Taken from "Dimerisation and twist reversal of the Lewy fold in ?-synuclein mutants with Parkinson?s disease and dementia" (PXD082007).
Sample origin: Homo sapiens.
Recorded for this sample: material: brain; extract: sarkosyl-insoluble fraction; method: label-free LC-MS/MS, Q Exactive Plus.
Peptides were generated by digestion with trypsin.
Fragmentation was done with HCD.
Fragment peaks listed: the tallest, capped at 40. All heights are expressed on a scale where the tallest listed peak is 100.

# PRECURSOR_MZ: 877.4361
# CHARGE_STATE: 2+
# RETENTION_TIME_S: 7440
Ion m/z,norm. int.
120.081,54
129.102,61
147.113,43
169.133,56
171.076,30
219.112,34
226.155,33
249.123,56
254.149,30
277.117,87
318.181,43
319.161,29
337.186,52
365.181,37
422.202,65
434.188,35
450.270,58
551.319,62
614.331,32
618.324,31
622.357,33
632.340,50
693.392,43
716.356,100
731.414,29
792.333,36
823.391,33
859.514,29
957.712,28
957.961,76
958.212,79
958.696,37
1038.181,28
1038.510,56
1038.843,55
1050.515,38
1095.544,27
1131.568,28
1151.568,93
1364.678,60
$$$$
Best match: EFIGGVTSTSQSWVQK - 0.85
Modifications: none
Formula: C78H120N20O26
Monoisotopic mass: 1752.8683 Da
Precursor error: -6.1 ppm
Matched intensity: 28%
Precursor neutral mass: 1752.858 Da
Specificity: one end was not made by the enzyme
Fragment annotation:
y1: 147.113
y9: 1050.515
y10: 1151.568
y13: 1364.678
b2: 277.117
y1-H2O: 129.102
a2: 249.123
internal-FIG: 318.181
imm. F: 120.081